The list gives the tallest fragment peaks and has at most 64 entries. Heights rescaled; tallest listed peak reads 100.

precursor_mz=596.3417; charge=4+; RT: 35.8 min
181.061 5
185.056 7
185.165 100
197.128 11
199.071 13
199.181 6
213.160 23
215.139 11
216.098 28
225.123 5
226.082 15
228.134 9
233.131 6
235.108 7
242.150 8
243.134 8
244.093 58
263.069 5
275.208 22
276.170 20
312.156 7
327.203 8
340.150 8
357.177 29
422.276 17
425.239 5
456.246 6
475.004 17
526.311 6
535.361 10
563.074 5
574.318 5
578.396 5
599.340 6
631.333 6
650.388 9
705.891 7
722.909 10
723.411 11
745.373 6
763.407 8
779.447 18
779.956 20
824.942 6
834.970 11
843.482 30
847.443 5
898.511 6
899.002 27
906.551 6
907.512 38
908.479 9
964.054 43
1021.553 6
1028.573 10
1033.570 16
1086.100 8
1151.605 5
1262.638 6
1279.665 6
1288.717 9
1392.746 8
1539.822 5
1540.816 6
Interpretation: VINEIQQLRPGIIEEDIFKK (prob. 0.99)
Mods: none
Chemical formula: C108H180N28O32
Monoisotopic mass: 2381.3318 Da
Intensity explained: 72%
Protein's organism: Acetivibrio thermocellus
Measured neutral mass: 2381.338 Da
Stretches of unproven order: V1-I2, P10-I12
Peak assignments: a2 at 185.165 | b2 at 213.160 | internal-EI-CO at 215.139 | internal-NE-CO at 216.098 | internal-EI-H2O at 225.123 | internal-NE-H2O at 226.082 | internal-IN at 228.134 | internal-IQ at 242.150 | internal-EI at 243.134 | internal-NE at 244.093 | y2 at 275.208 | internal-FK at 276.170 | b3 at 327.203 | internal-INE at 357.177 | y3 at 422.276 | b4 at 456.246 | internal-QQLR at 526.311 | y4 at 535.361 | y5 at 650.388 | y12 2+ at 722.909 | y12 2+ isotope at 723.411 | y13 2+ at 779.447 | y14-NH3 2+ at 834.970 | y14 2+ at 843.482 | y15-H2O 2+ at 898.511 | y15-NH3 2+ at 899.002 | y15 2+ at 907.512 | y7 at 908.479 | y16 2+ at 964.054 | y8 at 1021.553 | y17 2+ at 1028.573 | y11 at 1288.717

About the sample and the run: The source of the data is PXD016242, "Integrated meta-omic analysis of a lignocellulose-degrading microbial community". Experimental condition: organism: SEM1b microbial consortium (Ruminiclostridium thermocellum, Coprothermobacter proteolyticus, Methanothermobacter thermautotrophicus and others); material: cells from culture; medium: spruce cellulose medium; time: 13 h. Digestion of the proteins employed trypsin. Instrument and fragmentation method: Q Exactive, HCD.